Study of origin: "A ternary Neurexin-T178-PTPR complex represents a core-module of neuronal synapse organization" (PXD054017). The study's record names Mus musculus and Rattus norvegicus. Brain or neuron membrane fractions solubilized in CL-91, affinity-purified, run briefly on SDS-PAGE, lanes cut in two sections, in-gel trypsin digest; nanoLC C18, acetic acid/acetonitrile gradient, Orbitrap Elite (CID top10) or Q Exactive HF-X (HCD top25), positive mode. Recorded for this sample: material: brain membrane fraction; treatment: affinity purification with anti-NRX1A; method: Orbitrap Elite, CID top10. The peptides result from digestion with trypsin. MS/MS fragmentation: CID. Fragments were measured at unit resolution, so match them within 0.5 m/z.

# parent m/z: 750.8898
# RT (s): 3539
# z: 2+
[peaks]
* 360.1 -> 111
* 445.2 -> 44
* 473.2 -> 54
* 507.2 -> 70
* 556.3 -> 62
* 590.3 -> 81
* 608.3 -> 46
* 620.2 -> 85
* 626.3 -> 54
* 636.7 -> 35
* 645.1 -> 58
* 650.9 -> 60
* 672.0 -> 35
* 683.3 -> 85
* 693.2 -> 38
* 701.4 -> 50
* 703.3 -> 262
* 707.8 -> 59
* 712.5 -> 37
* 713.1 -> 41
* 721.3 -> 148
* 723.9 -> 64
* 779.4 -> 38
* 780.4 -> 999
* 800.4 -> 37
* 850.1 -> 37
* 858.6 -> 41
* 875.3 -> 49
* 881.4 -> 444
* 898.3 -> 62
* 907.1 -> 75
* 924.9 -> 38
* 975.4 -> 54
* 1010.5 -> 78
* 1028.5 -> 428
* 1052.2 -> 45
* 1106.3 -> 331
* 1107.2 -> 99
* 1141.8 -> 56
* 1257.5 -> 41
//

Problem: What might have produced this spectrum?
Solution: IDMIFTPGPPSTPK, probability 0.99

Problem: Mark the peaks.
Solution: 626.3 y_6, 683.3 y_7, 780.4 y_8, 881.4 y_9, 1028.5 y_10, 360.1 b_3, 473.2 b_4, 620.2 b_5, 721.3 b_6, 875.3 b_8, 1257.5 b_12, 608.3 y_6-18, 1010.5 y_10-18, 703.3 b_6-18, 800.4 b_7-18, 445.2 a_4

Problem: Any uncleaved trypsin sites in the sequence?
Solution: No.